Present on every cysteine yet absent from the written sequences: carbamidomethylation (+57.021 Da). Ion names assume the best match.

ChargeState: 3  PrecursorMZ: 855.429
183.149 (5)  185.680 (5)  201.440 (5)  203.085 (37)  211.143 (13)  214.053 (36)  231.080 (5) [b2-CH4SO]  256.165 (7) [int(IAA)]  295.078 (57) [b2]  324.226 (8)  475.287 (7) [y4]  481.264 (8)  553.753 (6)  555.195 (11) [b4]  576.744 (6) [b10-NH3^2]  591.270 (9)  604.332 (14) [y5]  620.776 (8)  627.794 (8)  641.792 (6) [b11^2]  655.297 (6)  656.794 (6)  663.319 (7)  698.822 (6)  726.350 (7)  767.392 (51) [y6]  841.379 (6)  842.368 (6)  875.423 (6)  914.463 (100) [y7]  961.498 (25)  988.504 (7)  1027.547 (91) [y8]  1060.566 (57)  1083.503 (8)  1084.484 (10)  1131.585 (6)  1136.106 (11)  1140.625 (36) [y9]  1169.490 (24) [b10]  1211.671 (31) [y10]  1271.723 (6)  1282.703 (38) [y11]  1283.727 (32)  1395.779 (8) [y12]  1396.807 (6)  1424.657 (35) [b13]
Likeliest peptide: M[+15.9949]M[+15.9949]PYSDKGNLIAAILFYENTLK, 99%
PTMs: oxidation on M1 and oxidation on M2; Chemical formula: C116H182N26O35S2; Share of listed intensity explained: 59%

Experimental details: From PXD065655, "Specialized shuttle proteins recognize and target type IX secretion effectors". The sample was obtained from Flavobacterium johnsoniae. Digestion protease: trypsin. Spectra from Q Exactive Plus. The software merged each recognised isotope cluster into one peak at charge 1.